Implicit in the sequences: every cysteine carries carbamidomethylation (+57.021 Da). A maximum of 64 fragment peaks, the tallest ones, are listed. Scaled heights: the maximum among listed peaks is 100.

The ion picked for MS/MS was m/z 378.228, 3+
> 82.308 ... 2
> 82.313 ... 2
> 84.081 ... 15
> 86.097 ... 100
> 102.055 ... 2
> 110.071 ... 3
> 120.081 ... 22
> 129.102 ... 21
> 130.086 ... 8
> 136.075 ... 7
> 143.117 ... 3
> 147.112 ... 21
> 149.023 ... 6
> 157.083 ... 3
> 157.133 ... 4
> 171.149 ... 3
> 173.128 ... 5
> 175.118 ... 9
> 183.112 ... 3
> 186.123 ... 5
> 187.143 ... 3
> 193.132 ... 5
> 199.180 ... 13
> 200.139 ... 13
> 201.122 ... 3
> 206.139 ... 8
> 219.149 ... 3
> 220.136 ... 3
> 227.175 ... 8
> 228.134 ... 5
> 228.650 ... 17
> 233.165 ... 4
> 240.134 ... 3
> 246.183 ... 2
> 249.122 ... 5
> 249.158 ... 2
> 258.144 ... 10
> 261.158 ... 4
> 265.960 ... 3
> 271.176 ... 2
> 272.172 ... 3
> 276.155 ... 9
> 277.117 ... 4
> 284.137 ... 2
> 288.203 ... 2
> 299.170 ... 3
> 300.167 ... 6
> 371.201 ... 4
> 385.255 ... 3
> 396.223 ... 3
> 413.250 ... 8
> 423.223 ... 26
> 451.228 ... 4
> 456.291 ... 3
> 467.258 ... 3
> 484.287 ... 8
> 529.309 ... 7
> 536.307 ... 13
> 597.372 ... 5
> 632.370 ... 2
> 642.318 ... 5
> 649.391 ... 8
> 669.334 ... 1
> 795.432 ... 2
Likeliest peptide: GKNIALIFEK, more likely than not, 65% / GKNIALLFEK, less likely, 30%
Observed mass: 1131.662 Da
Assignments under the best match: Imm-K-NH3 (84.081), Imm-L/I (86.097), Imm-E (102.055), Imm-F (120.081), y1-H2O+ (129.102), y1-NH3+ (130.086), y1+ (147.112), b2+ (186.123), internal-LI-CO (199.180), internal-NI-CO (200.139), internal-LI (227.175), internal-NI (228.134), internal-IF-CO (233.165), internal-FE-CO (249.122), y2-H2O+ (258.144), internal-IF (261.158), a3+ (272.172), y2+ (276.155), internal-FE (277.117), internal-NIA (299.170), b3+ (300.167), a4+ (385.255), b4-NH3+ (396.223), b4+ (413.250), y3+ (423.223), a5+ (456.291), b5-NH3+ (467.258), b5+ (484.287), y4+ (536.307), b6+ (597.372), y5-NH3+ (632.370), y5+ (649.391)

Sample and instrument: enzyme=trypsin.